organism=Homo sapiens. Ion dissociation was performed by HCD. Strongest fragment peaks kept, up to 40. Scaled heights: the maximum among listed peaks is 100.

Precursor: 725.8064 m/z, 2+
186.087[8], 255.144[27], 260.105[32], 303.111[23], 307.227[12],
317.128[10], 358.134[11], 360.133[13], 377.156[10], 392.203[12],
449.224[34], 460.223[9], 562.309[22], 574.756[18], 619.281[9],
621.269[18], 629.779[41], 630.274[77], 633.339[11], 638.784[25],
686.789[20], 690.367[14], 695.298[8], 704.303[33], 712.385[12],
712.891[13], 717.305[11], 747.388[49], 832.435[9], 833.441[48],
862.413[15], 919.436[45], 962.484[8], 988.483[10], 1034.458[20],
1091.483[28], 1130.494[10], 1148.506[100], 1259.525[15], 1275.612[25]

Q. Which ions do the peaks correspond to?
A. int(QG) (186.09), y2 (255.14), b2 (303.11), int(QGGD) (358.13), b3 (360.13), y3 (392.20), y4 (449.22), y10²⁺ (460.22), y5 (562.31), y13²⁺ (574.76), y14-H2O²⁺ (629.78), y14-NH3²⁺ (630.27), y6 (633.34), y14²⁺ (638.78), y7 (690.37), y8 (747.39), y9 (862.41), y10 (919.44), y11 (1034.46), y12 (1091.48), y13-H2O (1130.49), y13 (1148.51), y14-NH3 (1259.53)

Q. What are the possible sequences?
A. (carb)-MQGGDGDGGALGHHV
How sure: 0.99

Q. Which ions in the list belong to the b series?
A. b2 and b3.

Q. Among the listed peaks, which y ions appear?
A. y2, y3, y4, y5, y6, y7, y8, y9, y10, y11, y12, y13 and y14.

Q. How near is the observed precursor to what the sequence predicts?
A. The calculated m/z is 725.8100, so the error is -5.0 ppm.